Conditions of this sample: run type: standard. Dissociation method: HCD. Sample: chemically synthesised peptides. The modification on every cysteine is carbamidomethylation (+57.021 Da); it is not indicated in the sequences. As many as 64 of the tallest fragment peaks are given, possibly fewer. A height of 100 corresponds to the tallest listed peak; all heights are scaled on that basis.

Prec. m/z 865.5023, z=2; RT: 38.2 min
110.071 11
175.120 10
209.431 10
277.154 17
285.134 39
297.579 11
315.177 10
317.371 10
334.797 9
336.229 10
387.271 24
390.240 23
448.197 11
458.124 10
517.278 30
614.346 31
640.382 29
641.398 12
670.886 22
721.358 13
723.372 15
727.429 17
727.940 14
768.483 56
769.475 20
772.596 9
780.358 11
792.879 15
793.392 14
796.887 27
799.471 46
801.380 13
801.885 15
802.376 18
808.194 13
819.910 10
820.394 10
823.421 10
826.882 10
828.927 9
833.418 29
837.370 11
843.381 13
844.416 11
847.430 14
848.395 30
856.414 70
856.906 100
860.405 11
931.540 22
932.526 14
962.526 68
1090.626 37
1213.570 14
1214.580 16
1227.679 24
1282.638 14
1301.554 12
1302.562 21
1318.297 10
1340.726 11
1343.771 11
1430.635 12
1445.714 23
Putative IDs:
- LYILHKYPTVDVLR - confident
Modified residues: none
Formula: C83H132N20O20
Theoretical neutral mass: 1728.9927 Da
Matched intensity: 34%
Cleavages seen: 8 of 13
Measured neutral mass: 1728.990 Da
Order taken from the database: L1-Y2, P8-D11, V12-L13
Ion assignments: immonium H (110.071), y1 (175.120), b2 (277.154), y3 (387.271), b3 (390.240), y10(2+) (614.346), b5 (640.382), y11(2+) (670.886), y12(2+) (727.429), b6 (768.483), y7 (799.471), b7 (931.540), y8 (962.526), y9 (1090.626), y10 (1227.679)